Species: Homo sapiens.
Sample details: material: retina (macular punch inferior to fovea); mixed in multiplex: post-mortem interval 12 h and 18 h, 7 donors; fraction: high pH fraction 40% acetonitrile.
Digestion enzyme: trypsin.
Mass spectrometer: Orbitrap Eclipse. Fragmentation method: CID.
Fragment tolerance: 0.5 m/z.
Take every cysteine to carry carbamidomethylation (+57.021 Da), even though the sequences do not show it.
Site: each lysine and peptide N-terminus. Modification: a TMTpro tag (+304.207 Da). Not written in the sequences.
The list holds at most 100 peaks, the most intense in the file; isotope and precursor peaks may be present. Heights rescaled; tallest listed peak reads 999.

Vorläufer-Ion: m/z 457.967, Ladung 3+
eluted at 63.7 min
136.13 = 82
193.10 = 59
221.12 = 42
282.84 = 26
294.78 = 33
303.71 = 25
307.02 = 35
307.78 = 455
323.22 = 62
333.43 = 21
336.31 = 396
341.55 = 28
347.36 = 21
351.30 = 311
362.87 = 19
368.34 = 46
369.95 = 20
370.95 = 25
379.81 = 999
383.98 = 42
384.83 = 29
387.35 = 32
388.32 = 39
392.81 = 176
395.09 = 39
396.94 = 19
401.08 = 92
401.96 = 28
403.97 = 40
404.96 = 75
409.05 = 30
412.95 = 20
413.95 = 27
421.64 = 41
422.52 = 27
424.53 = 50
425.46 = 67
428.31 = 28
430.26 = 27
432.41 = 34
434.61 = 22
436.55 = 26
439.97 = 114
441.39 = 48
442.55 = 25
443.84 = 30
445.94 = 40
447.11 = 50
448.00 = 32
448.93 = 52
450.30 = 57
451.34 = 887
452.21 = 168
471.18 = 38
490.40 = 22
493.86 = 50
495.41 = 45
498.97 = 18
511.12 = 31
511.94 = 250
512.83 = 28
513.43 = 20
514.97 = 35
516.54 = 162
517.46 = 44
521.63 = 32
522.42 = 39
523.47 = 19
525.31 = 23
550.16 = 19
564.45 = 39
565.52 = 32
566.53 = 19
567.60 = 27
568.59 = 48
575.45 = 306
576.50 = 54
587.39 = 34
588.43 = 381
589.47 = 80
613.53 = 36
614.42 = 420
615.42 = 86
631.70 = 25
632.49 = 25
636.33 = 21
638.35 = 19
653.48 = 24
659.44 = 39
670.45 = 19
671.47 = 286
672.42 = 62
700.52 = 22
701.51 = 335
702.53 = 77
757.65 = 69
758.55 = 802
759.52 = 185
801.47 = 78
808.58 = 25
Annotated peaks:
451.34 y1+ +K
614.42 y2+ +Y
307.78 y2++
671.47 y3+ +G
336.31 y3++
392.81 y4++ +L
588.43 b3+ +VLA
701.51 b4+ +L
351.30 b4++
758.55 b5+ +G
379.81 b5++
136.13 Y immonium
452.21 y1+ M+1
589.47 b3+ M+1
615.42 y2+ M+1
672.42 y3+ M+1
702.53 b4+ M+1
759.52 b5+ M+1
Call: VLALGYK
Certainty: 98%
Next best: none found
Modifications: only the fixed ones | Molecular formula: C53[13C]14H112N10[15N]4O15 | Share of listed intensity explained: 63% | Cleavages seen: 4 of 6 | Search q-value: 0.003 | Protein: Endoplasmic reticulum transmembrane helix translocase (ATP13A1, Q9HD20) | Protein's organism: Homo sapiens | Precursor neutral mass: 1370.879 Da